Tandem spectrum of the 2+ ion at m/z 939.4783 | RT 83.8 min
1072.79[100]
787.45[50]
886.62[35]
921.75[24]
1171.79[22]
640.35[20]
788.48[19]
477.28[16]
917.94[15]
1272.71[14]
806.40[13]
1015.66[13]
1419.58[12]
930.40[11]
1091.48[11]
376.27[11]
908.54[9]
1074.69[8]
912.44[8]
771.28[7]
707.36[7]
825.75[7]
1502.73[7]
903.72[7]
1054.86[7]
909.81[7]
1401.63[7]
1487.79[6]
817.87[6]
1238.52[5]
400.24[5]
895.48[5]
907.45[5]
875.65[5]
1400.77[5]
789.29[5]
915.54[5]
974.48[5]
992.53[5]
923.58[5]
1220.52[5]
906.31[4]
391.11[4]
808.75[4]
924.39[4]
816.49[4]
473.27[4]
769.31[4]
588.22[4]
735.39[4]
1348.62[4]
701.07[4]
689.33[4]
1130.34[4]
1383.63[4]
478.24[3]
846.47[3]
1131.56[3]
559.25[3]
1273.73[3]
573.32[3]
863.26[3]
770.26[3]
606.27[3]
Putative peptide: NEFSQTVGEVFYTK[+229.1629] (very strong, 99%)
Elemental formula: C83[13C]4H129N18[15N]O27; Calculated monoisotopic mass: 1876.9410 Da; Precursor error: +0.6 ppm
Peak assignments:
y1 +K[+229.1629]: 376.27
y2 +T: 477.28
y3 +Y: 640.35
y4 +F: 787.45
y5 +V: 886.62
y6 +E: 1015.66
y7 +G: 1072.79
y8 +V: 1171.79
y9 +T: 1272.71
y10 +Q: 1400.77
y10^2: 701.07
y11 +S: 1487.79
b3 +NEF: 391.11
b5 +SQ: 606.27
b6 +T: 707.36
b7 +V: 806.40
b8 +G: 863.26
b9 +E: 992.53
b10 +V: 1091.48
b11 +F: 1238.52
b12 +Y: 1401.63
b13 +T: 1502.73
b5-H2O: 588.22
b6-H2O: 689.33
b8-NH3: 846.47
b9-H2O: 974.48
b10-NH3: 1074.69
b11-H2O: 1220.52
parent-H2O^2: 930.40
y9 iso1: 1273.73

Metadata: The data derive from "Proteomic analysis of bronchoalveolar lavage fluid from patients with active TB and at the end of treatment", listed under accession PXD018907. Sample source (organism): Homo sapiens. Sample conditions: material: bronchoalveolar lavage fluid supernatant; mixed groups: active TB pretreatment and end of treatment in one TMT set; extract: albumin and IgG depleted, C18 StageTip fractionated peptides; fraction: fraction 3. Digestion protease: trypsin. Mass spectrometer Orbitrap Fusion Lumos, fragmentation CID. Expect fragment mass errors of up to 0.5 m/z.